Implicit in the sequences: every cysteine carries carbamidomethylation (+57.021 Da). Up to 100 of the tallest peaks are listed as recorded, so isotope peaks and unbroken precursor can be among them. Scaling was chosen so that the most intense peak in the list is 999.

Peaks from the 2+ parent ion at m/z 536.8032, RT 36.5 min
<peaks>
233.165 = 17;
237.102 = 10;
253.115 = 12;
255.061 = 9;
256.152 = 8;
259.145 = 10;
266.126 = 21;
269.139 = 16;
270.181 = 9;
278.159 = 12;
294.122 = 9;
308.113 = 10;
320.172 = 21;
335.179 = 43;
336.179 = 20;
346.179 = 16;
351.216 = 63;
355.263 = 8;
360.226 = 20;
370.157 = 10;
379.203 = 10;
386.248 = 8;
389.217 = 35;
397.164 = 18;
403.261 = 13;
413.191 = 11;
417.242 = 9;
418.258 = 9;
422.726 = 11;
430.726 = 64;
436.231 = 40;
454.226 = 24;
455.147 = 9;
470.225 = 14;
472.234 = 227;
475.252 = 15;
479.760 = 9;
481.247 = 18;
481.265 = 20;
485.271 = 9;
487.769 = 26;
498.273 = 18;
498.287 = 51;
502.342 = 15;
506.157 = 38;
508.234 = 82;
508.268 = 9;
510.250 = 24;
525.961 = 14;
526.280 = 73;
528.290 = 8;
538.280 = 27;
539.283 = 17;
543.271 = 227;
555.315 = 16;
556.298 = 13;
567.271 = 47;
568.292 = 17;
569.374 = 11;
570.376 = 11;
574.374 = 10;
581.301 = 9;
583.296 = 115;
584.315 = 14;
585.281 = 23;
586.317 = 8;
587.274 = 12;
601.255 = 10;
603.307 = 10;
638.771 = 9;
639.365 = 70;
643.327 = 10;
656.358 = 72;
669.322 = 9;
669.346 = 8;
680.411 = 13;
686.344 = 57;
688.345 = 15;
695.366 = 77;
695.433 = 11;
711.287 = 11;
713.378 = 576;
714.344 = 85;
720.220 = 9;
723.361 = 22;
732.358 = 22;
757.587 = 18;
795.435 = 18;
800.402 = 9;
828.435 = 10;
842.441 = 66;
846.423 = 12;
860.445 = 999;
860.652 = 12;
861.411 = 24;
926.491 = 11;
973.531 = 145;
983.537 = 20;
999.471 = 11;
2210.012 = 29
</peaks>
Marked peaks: [(335.179, "y3+ +GMK"), (472.234, "y4+ +H"), (543.271, "y5+ +A"), (656.358, "y6+ +I"), (713.378, "y7+ +G"), (860.445, "y8+ +F"), (430.726, "y8++"), (973.531, "y9+ +L"), (360.226, "b3+ +VLF"), (926.491, "b9+"), (454.226, "y4-H2O+"), (320.172, "y6-NH3++"), (528.290, "prec-NH3++"), (266.126, "internal AHG"), (389.217, "internal FGIA"), (397.164, "internal AHGM"), (336.179, "y3+ iso1")]
Matches: {"VLFGIAHGMK": 0.99}
Modified residues: none
Elemental formula: C50H81N13O11S
Calculated mass: 1071.5899 Da
Mass error: +1.8 ppm
Share of listed intensity explained: 58%
Backbone bonds with an ion: 8 of 9
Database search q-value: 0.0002
Observed mass: 1071.592 Da
Residues the ladder does not order: G8-M9

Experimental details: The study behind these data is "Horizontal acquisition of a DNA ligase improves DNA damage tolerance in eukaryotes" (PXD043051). The sample was obtained from Adineta vaga. Sample details: material: whole animal soluble protein extract. Proteolytic enzyme: trypsin. What were the spectra measured on? timsTOF Pro.